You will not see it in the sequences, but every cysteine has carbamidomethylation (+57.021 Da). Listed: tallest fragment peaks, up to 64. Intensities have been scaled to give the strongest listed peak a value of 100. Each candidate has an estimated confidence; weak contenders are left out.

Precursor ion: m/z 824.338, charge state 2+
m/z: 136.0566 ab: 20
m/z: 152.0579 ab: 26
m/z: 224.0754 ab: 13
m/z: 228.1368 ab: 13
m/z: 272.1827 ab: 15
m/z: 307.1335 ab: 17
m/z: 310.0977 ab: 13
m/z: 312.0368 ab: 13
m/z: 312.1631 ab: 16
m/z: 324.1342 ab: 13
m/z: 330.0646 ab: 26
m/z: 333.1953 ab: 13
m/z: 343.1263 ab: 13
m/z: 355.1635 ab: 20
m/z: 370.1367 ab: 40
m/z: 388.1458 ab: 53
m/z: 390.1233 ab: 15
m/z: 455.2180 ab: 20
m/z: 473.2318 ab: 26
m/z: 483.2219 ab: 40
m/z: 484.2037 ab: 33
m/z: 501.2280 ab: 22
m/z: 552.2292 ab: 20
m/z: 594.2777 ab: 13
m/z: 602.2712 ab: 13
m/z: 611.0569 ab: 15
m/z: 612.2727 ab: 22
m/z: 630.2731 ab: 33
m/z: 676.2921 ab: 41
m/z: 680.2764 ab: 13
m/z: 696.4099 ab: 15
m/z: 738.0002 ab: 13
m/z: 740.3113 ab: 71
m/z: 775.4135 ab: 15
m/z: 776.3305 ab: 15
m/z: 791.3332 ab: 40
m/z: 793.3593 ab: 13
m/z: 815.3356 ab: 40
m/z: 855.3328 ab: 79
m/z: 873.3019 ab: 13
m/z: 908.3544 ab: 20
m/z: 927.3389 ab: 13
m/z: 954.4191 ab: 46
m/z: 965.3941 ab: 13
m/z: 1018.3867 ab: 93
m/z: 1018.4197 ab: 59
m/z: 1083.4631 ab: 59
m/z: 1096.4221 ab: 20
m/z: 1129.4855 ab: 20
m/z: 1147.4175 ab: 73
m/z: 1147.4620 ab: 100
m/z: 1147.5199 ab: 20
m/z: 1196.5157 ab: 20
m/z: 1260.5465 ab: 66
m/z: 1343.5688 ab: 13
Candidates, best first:
- DGNTIEYDGMTM[Oxidation]ER	possible, 60%
- DGNTIEYDGM[Oxidation]TMER	possible, 40%
The site of the modification is ambiguous.
Protein match: Uncharacterized lipoprotein YedD (yedD, P31063) | Location: 102-115 | Taxon: Escherichia coli
Fragment ions for the leading candidate: 370.1367 = b4-18; 388.1458 = b4; 473.2318 = a5; 483.2219 = b5-18; 484.2037 = b5-17; 501.2280 = b5; 612.2727 = b6-18; 630.2731 = b6; 740.3113 = y6; 791.3332 = y7-64; 815.3356 = parent-18^2+; 855.3328 = y7; 908.3544 = b8; 965.3941 = b9; 1018.3867 = y8; 1096.4221 = b10; 1147.4175 = y9; 1196.5157 = y10-64; 1260.5465 = y10; 1343.5688 = y11-18

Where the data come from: Sample source (organism): Escherichia coli. Sample details: extract: phosphopeptide enrichment. Digestion enzyme: trypsin. Measured on TripleTOF 5600.